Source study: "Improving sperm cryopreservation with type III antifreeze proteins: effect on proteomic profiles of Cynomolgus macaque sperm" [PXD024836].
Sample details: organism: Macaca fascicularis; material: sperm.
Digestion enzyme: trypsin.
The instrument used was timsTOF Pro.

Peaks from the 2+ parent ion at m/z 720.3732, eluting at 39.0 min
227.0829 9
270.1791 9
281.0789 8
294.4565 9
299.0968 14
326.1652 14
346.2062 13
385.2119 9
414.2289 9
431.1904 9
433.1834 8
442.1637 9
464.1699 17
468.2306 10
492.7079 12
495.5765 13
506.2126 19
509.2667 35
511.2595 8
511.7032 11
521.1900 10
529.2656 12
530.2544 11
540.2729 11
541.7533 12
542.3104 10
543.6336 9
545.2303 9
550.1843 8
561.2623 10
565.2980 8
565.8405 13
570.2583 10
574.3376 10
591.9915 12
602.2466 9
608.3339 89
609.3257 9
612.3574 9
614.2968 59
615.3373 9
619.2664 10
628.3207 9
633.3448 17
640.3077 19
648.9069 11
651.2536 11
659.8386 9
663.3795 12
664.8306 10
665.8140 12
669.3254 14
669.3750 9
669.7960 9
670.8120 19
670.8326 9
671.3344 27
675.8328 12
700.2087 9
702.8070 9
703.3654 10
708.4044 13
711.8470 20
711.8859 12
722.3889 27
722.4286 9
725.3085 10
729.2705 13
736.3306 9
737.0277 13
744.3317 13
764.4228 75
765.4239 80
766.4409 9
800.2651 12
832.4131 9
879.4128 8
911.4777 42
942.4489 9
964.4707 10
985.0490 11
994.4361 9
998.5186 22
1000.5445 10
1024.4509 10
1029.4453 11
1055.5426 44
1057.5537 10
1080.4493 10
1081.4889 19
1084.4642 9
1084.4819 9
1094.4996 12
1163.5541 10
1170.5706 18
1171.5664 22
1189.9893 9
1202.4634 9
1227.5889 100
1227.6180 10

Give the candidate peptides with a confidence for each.
VIGN(+0.98)GSFGVVYQAK - near certain, 99%

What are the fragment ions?
- 270.1791: b3
- 346.2062: y3
- 509.2667: y4
- 608.3339: y5
- 614.2968: y12++
- 670.8326: y13++
- 764.4228: y7
- 832.4131: b9
- 998.5186: y9
- 1055.5426: y10
- 1170.5706: y11
- 1171.5664: y11 isotope
- 1227.5889: y12